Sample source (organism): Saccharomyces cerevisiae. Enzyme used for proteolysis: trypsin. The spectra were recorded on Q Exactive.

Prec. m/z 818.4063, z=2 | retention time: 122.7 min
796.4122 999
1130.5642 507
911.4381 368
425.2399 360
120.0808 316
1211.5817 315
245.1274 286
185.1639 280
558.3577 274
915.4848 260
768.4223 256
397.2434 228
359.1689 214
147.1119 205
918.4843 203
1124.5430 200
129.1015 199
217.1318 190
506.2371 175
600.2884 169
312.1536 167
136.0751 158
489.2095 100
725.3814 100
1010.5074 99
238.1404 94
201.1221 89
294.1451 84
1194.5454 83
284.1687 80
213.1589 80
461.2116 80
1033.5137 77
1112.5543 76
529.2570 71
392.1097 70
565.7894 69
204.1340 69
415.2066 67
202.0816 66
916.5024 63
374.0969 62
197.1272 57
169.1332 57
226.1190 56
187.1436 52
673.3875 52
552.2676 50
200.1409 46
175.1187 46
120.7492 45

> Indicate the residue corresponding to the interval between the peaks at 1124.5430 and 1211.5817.
Here the gap is 87.0387, a match for serine (S) with its residue mass of 87.0320.

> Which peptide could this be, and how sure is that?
{"[-17.0265]-QSILSNVDPVANMHK": "90%"}

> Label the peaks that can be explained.
129.1015 (y1-H2O), 147.1119 (y1), 169.1332 (int PV-CO), 197.1272 (int PV), 201.1221 (int SI), 202.0816 (int SN), 284.1687 (y2), 294.1451 (b3-H2O), 312.1536 (b3), 397.2434 (a4), 415.2066 (y3), 425.2399 (b4), 529.2570 (y4), 600.2884 (y5), 725.3814 (b7), 796.4122 (y7), 911.4381 (y8), 1010.5074 (y9), 1124.5430 (y10), 1194.5454 (y11-NH3), 1211.5817 (y11)